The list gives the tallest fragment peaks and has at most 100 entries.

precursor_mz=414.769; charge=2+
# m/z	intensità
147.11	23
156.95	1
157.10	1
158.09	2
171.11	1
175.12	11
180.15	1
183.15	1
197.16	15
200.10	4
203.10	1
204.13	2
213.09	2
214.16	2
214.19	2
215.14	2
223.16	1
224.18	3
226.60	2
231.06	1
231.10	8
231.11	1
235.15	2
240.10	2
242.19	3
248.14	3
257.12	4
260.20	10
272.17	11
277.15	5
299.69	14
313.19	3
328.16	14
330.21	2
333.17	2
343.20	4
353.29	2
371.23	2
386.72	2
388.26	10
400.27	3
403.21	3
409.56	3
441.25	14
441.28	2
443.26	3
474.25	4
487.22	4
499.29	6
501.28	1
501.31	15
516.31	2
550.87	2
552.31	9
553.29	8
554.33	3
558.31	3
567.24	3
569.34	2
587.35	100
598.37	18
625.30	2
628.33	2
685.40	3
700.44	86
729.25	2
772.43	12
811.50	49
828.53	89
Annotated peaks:
147.11 y1 +K
260.20 y2 +I
388.26 y3 +Q
516.31 y4 +Q
587.35 y5 +A
700.44 y6 +L
242.19 b2 +KL
569.34 b5 +AQQ
371.23 y3-NH3
499.29 y4-NH3
224.18 b2-H2O
552.31 b5-NH3
214.19 a2
828.53 parent
200.10 internal AQ
257.12 internal QQ
313.19 internal LAQ
328.16 internal AQQ
441.25 internal LAQQ
Sequences that fit:
1) KLAQQIK (0.99)
PTMs: none
Elemental formula: C37H69N11O10
Monoisotopic mass: 827.5229 Da
Intensity explained: 61%
Protein: Bifunctional methylenetetrahydrofolate dehydrogenase/cyclohydrolase, mitochondrial (Mthfd2, P18155)
Location: 44-50
Species: Mus musculus
Neutral mass: 827.523 Da

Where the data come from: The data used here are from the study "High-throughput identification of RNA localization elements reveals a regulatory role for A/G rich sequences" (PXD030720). Species: Mus musculus. The sample: material: RNA pull-down eluate from differentiated neuronal cell lysate; extract: desthiobiotinylated RNA affinity purification. Proteins were digested with trypsin. Spectra from Q Exactive HF. The peak lists were processed by MaxQuant, which moves fragments of known charge to their 1+ m/z.